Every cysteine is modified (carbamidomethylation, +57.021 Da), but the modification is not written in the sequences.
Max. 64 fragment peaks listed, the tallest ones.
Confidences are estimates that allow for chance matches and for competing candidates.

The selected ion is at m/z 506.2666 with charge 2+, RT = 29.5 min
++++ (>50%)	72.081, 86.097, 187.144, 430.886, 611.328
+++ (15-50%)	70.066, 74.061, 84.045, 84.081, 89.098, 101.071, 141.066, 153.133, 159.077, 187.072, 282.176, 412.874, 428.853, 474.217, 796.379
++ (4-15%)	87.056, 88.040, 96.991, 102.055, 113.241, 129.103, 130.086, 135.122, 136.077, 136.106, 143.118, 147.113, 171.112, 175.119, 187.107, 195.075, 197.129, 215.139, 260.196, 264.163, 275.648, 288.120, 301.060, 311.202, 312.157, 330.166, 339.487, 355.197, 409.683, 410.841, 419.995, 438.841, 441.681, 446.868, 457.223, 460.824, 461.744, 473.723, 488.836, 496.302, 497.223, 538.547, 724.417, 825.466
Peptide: ADTIDTIEK(+6), probability 0.99
Precursor mass error: -4.0 ppm
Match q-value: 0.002
Precursor neutral mass: 1010.519 Da
Order not fixed by the main ion series: A1-D2, T6-I7
What each peak is: {"y1 +K(+6)": 153.133, "y2 +E": 282.176, "y4 +TI": 496.302, "y5 +D": 611.328, "y6 +I": 724.417, "y7 +T": 825.466, "b2 +AD": 187.072, "b3 +T": 288.120, "y1-H2O": 135.122, "y1-NH3": 136.106, "y2-H2O": 264.163, "y8-H2O++": 461.744, "a2": 159.077, "internal DTI-H2O": 312.157, "internal DTI": 330.166, "imm. T": 74.061, "imm. E-H2O": 84.045, "imm. L/I": 86.097, "imm. D": 88.040, "imm. E": 102.055}

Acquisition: The sample was taken from Mus musculus. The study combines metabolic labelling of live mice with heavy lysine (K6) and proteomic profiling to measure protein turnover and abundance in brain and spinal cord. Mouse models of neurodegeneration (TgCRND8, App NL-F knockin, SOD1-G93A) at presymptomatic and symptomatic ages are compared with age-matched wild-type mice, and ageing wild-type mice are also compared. Sample details: medium: heavy lysine (13C6-lysine) diet. Proteolysis: trypsin. Peptides were fragmented with HCD and the spectra were recorded on Q Exactive.